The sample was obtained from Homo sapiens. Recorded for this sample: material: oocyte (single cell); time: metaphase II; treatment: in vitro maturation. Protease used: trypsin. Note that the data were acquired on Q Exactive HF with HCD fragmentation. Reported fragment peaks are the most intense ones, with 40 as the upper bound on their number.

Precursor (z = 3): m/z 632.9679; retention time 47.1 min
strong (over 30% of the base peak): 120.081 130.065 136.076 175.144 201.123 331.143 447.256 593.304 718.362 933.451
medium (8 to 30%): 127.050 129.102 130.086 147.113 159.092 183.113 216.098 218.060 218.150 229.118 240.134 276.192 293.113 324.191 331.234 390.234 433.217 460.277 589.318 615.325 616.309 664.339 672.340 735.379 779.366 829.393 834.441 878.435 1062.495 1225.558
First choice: EVLGC(+57.02)LYESQEEELAK [firm]
Calculated mass: 1895.8823 Da | Bonds covered: 10 of 15 | Source protein: NACHT, LRR and PYD domains-containing protein 7 (NLRP7, Q8WX94) | Residues: 570-585 | Taxon: Homo sapiens | Observed mass: 1895.882 Da
Fragment annotation: 136.08 -> immonium Y, 201.12 -> a2, 933.45 -> y8, 718.36 -> y6, 331.14 -> int(LGC(+57.02)), 218.15 -> y2, 589.32 -> y5, 129.10 -> y1-H2O, 229.12 -> b2, 147.11 -> y1, 1062.50 -> y9, 218.06 -> int(GC(+57.02)), 130.09 -> y1-NH3, 829.39 -> y7-NH3, 324.19 -> b3-H2O, 460.28 -> y4, 293.11 -> int(YE), 672.34 -> b6, 1225.56 -> y10, 216.10 -> int(SQ), 331.23 -> y3